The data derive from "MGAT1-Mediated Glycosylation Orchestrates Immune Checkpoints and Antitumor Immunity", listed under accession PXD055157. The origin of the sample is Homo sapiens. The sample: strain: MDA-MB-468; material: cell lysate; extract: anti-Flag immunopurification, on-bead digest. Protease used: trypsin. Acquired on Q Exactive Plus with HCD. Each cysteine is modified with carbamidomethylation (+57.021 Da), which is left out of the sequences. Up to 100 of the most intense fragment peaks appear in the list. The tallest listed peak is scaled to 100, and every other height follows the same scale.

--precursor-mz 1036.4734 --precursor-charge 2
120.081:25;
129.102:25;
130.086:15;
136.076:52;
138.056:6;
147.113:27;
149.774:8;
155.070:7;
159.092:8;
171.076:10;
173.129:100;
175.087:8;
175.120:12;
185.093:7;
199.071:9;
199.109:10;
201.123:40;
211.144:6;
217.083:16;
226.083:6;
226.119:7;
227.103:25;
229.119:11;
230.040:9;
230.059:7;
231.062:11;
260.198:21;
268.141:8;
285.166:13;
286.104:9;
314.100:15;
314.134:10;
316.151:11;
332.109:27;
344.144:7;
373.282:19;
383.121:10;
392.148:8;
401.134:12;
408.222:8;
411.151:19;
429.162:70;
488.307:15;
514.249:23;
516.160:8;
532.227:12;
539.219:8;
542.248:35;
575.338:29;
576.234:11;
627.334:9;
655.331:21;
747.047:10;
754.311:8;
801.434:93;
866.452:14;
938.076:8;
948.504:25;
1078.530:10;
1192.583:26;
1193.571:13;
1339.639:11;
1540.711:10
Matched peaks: y1 +K at 147.113, y2 +L at 260.198, y3 +I at 373.282, y4 +D at 488.307, y5 +S at 575.338, y7 +PE at 801.434, y8 +F at 948.504, y10 +DE at 1192.583, y11 +F at 1339.639, y13 +SN at 1540.711, b2 +SI at 201.123, b3 +D at 316.151, b5 +DT at 532.227, y1-H2O at 129.102, y1-NH3 at 130.086, a2 at 173.129, internal-DT-H2O at 199.071, internal-PE-CO at 199.109, internal-DT at 217.083, internal-PE at 227.103, internal-ID at 229.119, internal-DD at 231.062, internal-DDT-H2O at 314.100, internal-PES at 314.134, internal-DDT at 332.109, internal-IDD at 344.144, internal-FDE at 392.148, internal-PESD at 429.162, internal-PESDI at 542.248, internal-PESDIL at 655.331, imm F at 120.081
What it could be:
1. SIDDTSNFDEFPESDILK - very high
Modifications: none; Theoretical neutral mass: 2070.9270 Da